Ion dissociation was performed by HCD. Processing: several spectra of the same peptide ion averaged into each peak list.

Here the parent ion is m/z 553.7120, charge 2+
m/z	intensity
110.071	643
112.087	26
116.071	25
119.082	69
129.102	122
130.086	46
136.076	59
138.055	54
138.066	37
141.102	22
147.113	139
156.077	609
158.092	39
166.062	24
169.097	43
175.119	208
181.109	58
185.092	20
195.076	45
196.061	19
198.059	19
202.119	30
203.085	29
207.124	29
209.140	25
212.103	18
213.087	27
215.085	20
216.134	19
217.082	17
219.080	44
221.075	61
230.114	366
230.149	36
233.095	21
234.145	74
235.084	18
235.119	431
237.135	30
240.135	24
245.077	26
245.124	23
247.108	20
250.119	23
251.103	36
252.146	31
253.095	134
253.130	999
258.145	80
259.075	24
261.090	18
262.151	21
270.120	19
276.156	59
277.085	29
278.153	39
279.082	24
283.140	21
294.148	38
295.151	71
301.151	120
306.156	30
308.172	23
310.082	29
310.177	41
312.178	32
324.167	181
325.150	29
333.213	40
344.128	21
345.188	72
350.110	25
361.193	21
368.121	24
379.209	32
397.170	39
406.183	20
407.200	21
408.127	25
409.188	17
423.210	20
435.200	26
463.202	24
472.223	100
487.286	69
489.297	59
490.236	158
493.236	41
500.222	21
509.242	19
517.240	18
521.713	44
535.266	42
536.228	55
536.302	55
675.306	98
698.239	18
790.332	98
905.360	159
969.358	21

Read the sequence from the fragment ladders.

Charge 2+ and m/z 553.7120 put the neutral mass of the precursor at 1105.409 Da.

y-ion series, C-terminus onward, starting at 19.018 (water plus a proton):
y1 175.119: +156.101 = R
y2 262.151: +87.032 = S
y3 409.188: +147.037 = M(+15.99)
y 969.358: +560.170 = a stretch of undetermined residues
Between the last y ion and the whole peptide (MH+): 137.06 = H

The b ions, taken from the N-terminus, build up from a proton (1.007):
b2 253.095: +252.088 = a gap, perhaps D + H
b3 368.121: +115.026 = D
b 698.239: +330.118 = a stretch of undetermined residues
(MH+ - H2O) less the final b ion: 390.17 = a stretch of undetermined residues

b 253.095 plus y 969.358 differs from the neutral mass plus two protons by 115.03 = D

Putting the steps together: HDD<330.118>M[Oxidation]SR. This is not a full sequence.

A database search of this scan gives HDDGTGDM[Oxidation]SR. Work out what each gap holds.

Gap 330.118 -> GTGD (330.118)
Calculated mass 1105.409 Da; observed 1105.409 Da.

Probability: 0.99
Peak assignments: 175.12 -> y1, 262.15 -> y2, 409.19 -> y3, 969.36 -> y9, 253.10 -> b2, 368.12 -> b3, 698.24 -> b7, 158.09 -> y1-NH3, 245.12 -> y2-NH3, 345.19 -> y3-CH4SO, 517.24 -> y5-CH4SO, 675.31 -> y7-CH4SO, 790.33 -> y8-CH4SO, 905.36 -> y9-CH4SO, 235.08 -> b2-H2O, 350.11 -> b3-H2O, 521.71 -> p-CH4SO^2, 110.07 -> imm(H), 112.09 -> imm(R-NH3)